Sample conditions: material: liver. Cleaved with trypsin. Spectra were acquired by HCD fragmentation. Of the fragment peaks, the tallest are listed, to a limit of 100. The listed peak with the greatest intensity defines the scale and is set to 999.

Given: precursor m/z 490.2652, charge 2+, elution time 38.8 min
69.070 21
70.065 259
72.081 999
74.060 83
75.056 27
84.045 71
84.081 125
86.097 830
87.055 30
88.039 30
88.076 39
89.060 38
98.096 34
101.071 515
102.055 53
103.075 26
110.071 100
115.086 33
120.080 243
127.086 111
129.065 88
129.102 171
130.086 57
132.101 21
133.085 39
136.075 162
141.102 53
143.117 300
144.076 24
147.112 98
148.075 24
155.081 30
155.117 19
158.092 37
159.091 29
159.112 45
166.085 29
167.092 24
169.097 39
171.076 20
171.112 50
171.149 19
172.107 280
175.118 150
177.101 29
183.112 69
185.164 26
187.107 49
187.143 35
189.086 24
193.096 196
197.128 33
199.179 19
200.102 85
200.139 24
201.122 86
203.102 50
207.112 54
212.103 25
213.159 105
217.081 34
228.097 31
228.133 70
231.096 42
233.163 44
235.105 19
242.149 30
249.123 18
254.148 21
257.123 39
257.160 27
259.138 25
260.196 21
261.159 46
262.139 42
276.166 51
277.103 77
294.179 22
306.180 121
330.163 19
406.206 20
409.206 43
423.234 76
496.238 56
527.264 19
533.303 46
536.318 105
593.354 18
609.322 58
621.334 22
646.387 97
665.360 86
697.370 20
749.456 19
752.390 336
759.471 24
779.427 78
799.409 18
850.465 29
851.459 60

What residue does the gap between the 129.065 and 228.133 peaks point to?
The distance between the peaks is 99.068, which fits the residue mass of valine (V), 99.068.

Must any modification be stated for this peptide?
No reportable modification.

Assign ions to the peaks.
175.118 is y(1) | 276.166 is y(2) | 423.234 is y(3) | 536.318 is y(4) | 665.360 is y(5) | 752.390 is y(6) | 851.459 is y(7) | 129.065 is b(2) | 228.133 is b(3) | 158.092 is y(1)-NH3 | 259.138 is y(2)-NH3 | 406.206 is y(3)-NH3 | 101.071 is a(2) | 200.139 is a(3) | 143.117 is internal AV-CO | 159.112 is internal VS-CO | 169.097 is internal VS-H2O | 171.112 is internal AV | 187.107 is internal VS | 189.086 is internal SE-CO | 217.081 is internal SE | 233.163 is internal LF-CO | 249.123 is internal FT | 261.159 is internal LF | 330.163 is internal SEL | 72.081 is immonium V | 74.060 is immonium T | 84.045 is immonium E-H2O | 86.097 is immonium L/I | 102.055 is immonium E | 120.080 is immonium F

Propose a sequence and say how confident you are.
GAVSELFTR, probability 0.99

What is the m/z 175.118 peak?
The peak at m/z 175.118 is assigned to y(1), which represents the last residue (R), charge 1+.

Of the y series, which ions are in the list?
y1, y2, y3, y4, y5, y6 and y7.

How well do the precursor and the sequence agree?
The theoretical m/z is 490.2640, which gives an error of +2.4 ppm.